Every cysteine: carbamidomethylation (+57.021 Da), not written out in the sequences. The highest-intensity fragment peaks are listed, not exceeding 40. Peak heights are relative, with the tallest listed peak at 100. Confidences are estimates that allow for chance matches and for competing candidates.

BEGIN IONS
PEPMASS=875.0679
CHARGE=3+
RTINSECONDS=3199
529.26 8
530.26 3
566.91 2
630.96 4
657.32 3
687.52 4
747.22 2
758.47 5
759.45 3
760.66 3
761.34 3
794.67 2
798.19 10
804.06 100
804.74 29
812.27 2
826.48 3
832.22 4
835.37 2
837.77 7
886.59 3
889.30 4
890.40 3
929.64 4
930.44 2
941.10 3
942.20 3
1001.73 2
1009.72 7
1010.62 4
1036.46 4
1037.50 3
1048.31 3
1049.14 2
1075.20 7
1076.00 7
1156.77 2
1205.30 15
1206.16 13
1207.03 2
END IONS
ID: ITPYMCSPCHVQLFMTQPQER, probability 0.99
Formula: C113H175N31O33S4 | Error: -1.2 ppm | Intensity explained: 61% | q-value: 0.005 | Neutral mass: 2622.182 Da
Peak labels: 804.06 [y19^3+] | 1205.30 [y19^2+] | 798.19 [y19-NH3^3+ or y19-H2O^3+] | 529.26 [y4] | 1009.72 [y16^2+] | 1075.20 [y17^2+] | 758.47 [y6] | 889.30 [y7] | 1036.46 [y8] | 929.64 [y15^2+] | 530.26 [y4 isotope] | 759.45 [y6 isotope] | 890.40 [y7 isotope] | 657.32 [y5] | 1156.77 [y18^2+]

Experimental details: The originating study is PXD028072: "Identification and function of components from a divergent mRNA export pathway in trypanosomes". Taxon: Trypanosoma cruzi Dm28c. The digesting enzyme was trypsin. Note that the instrument was LTQ Orbitrap XL ETD. Low-resolution MS/MS; allow 0.5 m/z on fragment masses.